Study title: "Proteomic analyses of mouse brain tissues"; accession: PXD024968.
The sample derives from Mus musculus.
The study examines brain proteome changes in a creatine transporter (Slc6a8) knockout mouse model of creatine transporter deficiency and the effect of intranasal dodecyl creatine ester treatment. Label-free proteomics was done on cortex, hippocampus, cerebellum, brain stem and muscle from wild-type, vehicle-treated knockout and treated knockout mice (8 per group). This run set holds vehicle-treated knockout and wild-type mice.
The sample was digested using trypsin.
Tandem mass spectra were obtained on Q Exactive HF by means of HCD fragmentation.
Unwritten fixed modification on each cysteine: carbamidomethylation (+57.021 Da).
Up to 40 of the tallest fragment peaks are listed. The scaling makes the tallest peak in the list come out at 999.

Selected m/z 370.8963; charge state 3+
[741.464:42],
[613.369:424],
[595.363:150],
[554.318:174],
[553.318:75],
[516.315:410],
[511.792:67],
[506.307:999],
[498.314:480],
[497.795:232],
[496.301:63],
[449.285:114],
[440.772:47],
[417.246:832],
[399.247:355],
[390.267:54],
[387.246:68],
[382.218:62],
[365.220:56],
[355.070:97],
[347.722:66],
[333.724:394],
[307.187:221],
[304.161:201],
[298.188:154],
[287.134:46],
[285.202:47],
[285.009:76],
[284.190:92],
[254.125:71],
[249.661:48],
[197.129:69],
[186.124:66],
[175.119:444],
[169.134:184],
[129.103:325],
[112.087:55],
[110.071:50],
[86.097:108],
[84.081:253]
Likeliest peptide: VNRKPVIER (0.99)
Modifications: none
Elemental formula: C48H87N17O13
Share of listed intensity explained: 79%
Cleavages seen: 8 of 8
Taxon: Mus musculus
Neutral mass: 1109.667 Da
Stretches of unproven order: none
What each peak is:
[741.464:42] = y(6),
[613.369:424] = y(5),
[595.363:150] = b(5),
[554.318:174] = unassigned,
[553.318:75] = unassigned,
[516.315:410] = y(4),
[511.792:67] = unassigned,
[506.307:999] = y(8) 2+,
[498.314:480] = b(4),
[497.795:232] = y(8)-NH3 2+,
[496.301:63] = NRKP internal,
[449.285:114] = y(7) 2+,
[440.772:47] = y(7)-NH3 2+,
[417.246:832] = y(3),
[399.247:355] = NRK internal,
[390.267:54] = unassigned,
[387.246:68] = unassigned,
[382.218:62] = unassigned,
[365.220:56] = p-NH3 3+,
[355.070:97] = unassigned,
[347.722:66] = b(6) 2+,
[333.724:394] = unassigned,
[307.187:221] = y(5) 2+,
[304.161:201] = y(2),
[298.188:154] = b(5) 2+,
[287.134:46] = y(2)-NH3,
[285.202:47] = RK internal,
[285.009:76] = unassigned,
[284.190:92] = unassigned,
[254.125:71] = unassigned,
[249.661:48] = b(4) 2+,
[197.129:69] = PV internal,
[186.124:66] = a(2),
[175.119:444] = y(1),
[169.134:184] = PV-CO internal,
[129.103:325] = unassigned,
[112.087:55] = immonium R-NH3,
[110.071:50] = unassigned,
[86.097:108] = immonium L/I,
[84.081:253] = immonium K-NH3